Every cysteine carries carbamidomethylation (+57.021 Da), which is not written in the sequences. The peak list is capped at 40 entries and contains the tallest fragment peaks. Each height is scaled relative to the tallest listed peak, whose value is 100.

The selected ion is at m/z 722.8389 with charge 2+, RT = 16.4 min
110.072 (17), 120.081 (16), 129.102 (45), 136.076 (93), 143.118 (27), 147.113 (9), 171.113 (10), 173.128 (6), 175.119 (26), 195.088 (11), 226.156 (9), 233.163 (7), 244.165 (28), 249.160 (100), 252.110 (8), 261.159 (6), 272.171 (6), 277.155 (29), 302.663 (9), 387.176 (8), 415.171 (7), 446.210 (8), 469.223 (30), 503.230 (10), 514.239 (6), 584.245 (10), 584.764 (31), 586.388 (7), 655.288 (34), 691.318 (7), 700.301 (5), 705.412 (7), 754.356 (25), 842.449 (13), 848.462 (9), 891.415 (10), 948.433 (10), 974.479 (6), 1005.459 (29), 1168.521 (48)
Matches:
1. YIYGGHVADYMR, almost certain, 99%
PTMs: none
Elemental formula: C66H93N17O18S
Calculated monoisotopic mass: 1443.6605 Da
Stretches of unproven order: Y1-I2, Y10-M11
Ions assigned: 110.072: imm. H, 136.076: imm. Y, 143.118: internal VA-CO, 171.113: internal VA, 175.119: y1, 195.088: internal GH, 249.160: a2, 252.110: internal GGH, 277.155: b2, 415.171: internal YGGH, 446.210: y7 2+, 469.223: y3, 503.230: y9 2+, 584.245: y4, 584.764: y10 2+, 655.288: y5, 691.318: b6, 754.356: y6, 891.415: y7, 948.433: y8, 1005.459: y9, 1168.521: y10

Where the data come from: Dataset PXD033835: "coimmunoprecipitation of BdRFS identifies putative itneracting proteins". Taxonomy: Brachypodium distachyon. Experimental condition: material: leaf; health: healthy; extract: co-immunoprecipitation eluate, in-gel trypsin digest. Proteins were proteolysed with trypsin. Acquisition details: instrument Q Exactive HF, fragmentation HCD.